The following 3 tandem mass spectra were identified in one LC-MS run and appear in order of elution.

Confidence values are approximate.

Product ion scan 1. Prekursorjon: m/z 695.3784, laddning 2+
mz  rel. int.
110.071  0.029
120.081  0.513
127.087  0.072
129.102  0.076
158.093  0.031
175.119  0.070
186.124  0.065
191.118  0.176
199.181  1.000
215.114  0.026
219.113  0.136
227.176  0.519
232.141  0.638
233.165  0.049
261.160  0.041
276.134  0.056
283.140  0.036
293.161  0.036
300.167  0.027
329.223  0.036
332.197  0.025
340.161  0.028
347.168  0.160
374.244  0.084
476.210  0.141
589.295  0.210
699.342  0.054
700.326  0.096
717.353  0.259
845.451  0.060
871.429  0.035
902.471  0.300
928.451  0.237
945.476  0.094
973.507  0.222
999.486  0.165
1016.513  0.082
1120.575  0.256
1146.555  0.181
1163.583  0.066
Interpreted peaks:
120.08  imm F
158.09  y1-NH3
175.12  y1
191.12  FA-CO internal
199.18  a2
215.11  y2-NH3
219.11  FA internal
227.18  b2
232.14  y2
233.17  IF-CO internal
261.16  IF internal
276.13  FAG internal
300.17  K[Carbamyl]Q internal
332.20  IFA internal
347.17  y3
374.24  b3
476.21  y4
589.30  y5
699.34  y6-H2O
700.33  y6-NH3
717.35  y6
871.43  y7-NH3
928.45  y8-NH3
945.48  y8
999.49  y9-NH3
1016.51  y9
1146.56  y10-NH3
1163.58  y10
Suggested sequence: LIFAGK[Carbamyl]QLEDGR
How sure: fairly high
Also possible: [Carbamyl]-LIFAGKQLEDGR - very low
Modified residues: carbamylation on K6 | Molecular formula: C61H100N18O19 | Monoisotopic mass: 1388.7412 Da

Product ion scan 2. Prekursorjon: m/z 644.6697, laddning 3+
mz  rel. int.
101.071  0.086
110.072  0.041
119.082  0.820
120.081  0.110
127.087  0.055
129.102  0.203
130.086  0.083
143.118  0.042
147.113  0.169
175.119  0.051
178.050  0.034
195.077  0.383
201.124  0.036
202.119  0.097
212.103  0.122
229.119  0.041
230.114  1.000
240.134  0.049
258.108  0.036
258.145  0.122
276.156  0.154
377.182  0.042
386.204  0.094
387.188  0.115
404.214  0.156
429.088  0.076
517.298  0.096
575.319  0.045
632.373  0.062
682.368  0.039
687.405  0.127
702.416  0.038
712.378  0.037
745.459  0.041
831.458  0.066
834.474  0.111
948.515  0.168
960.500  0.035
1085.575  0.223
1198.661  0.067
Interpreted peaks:
101.07  imm Q
110.07  imm H
120.08  imm F
129.10  y1-H2O
130.09  y1-NH3
147.11  y1
202.12  a2
212.10  b2-H2O
230.11  b2
258.11  QE internal
258.15  y2-H2O
276.16  y2
377.18  b3
386.20  y3-H2O
387.19  y3-NH3
404.21  y3
517.30  y4
687.41  y6
834.47  y7
948.52  y8
1085.58  y9
1198.66  y10
Suggested sequence: TQFGEK[Carbamyl]IHNFGLIQEK
How sure: fairly high
Also possible: [Carbamyl]-TQFGEKIHNFGLIQEK - very low
Modified residues: carbamylation on K6 | Molecular formula: C87H134N24O26 | Monoisotopic mass: 1930.9901 Da | Organism: Homo sapiens

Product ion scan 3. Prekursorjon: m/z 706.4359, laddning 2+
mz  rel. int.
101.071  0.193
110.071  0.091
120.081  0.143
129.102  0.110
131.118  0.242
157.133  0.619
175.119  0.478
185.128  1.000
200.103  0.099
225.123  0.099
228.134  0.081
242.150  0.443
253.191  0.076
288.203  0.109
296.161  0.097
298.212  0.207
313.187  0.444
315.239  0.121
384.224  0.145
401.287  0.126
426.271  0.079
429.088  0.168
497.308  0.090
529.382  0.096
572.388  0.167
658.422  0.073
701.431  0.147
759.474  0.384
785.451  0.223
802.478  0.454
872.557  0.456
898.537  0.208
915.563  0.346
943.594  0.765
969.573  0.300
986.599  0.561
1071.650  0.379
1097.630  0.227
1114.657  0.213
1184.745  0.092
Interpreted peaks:
101.07  imm Q
157.13  a2
175.12  y1
185.13  b2
200.10  QA internal
242.15  LQ internal
288.20  y2
298.21  b3
313.19  ALQ internal
384.22  ALQA internal
401.29  y3
426.27  b4
497.31  b5
572.39  y4
701.43  y5
785.45  y6-NH3
802.48  y6
898.54  y7-NH3
915.56  y7
969.57  y8-NH3
986.60  y8
1097.63  y9-NH3
1114.66  y9
Suggested sequence: LALQALTEK[Carbamyl]LLR
How sure: high
Also possible: none in contention
Modified residues: carbamylation on K9 | Molecular formula: C63H114N18O18 | Monoisotopic mass: 1410.8558 Da | Organism: Homo sapiens

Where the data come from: Sample source (organism): Homo sapiens. Proteins from tissues or cells fractionated by SDS-PAGE (gel bands) or tryptic peptides fractionated by basic pH reversed-phase chromatography; fractions analysed by LC-MS/MS on LTQ Orbitrap Velos or Elite with high-resolution MS and MS/MS. Proteins were cut into peptides with trypsin. Fragmentation used: HCD.